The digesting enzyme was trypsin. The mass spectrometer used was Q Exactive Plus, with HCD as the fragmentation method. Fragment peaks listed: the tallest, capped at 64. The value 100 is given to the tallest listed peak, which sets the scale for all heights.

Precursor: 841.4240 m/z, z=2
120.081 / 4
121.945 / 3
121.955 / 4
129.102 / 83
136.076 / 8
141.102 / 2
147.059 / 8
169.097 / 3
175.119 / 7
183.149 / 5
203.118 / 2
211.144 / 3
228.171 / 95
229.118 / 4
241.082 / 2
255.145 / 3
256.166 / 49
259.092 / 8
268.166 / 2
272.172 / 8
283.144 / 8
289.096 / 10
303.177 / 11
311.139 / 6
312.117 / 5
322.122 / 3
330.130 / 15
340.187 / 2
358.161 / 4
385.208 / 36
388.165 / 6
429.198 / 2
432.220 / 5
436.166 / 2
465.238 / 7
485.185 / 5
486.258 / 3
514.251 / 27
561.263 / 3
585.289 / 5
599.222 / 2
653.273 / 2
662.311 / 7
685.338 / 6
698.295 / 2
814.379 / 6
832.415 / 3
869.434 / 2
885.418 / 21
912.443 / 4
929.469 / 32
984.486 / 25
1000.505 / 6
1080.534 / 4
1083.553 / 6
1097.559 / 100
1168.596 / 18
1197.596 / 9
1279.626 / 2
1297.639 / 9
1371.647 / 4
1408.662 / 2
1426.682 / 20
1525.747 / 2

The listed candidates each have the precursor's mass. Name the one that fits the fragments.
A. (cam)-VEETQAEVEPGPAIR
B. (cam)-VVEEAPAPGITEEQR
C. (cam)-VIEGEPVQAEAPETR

Answer: B ((cam)-VVEEAPAPGITEEQR). Tally of matched b and y ions: 2 for A, 18 for B and 5 for C.

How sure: fairly confident
Peaks accounted for: 129.102 -> a1; 141.102 -> int AP-CO; 169.097 -> int AP; 175.119 -> y1; 228.171 -> a2; 229.118 -> int VE; 241.082 -> int EE-H2O; 256.166 -> b2; 259.092 -> int EE; 268.166 -> int PGI; 303.177 -> y2; 312.117 -> int EEA-H2O; 330.130 -> int EEA; 358.161 -> int VEE; 385.208 -> b3; 429.198 -> int VEEA; 432.220 -> y3; 465.238 -> y8++; 486.258 -> a4; 514.251 -> b4; 561.263 -> y4; 585.289 -> b5; 662.311 -> y5; 832.415 -> y7; 912.443 -> y8-NH3; 929.469 -> y8; 1000.505 -> y9; 1080.534 -> y10-NH3; 1097.559 -> y10; 1168.596 -> y11; 1279.626 -> y12-H2O; 1297.639 -> y12; 1408.662 -> y13-H2O; 1426.682 -> y13; 1525.747 -> y14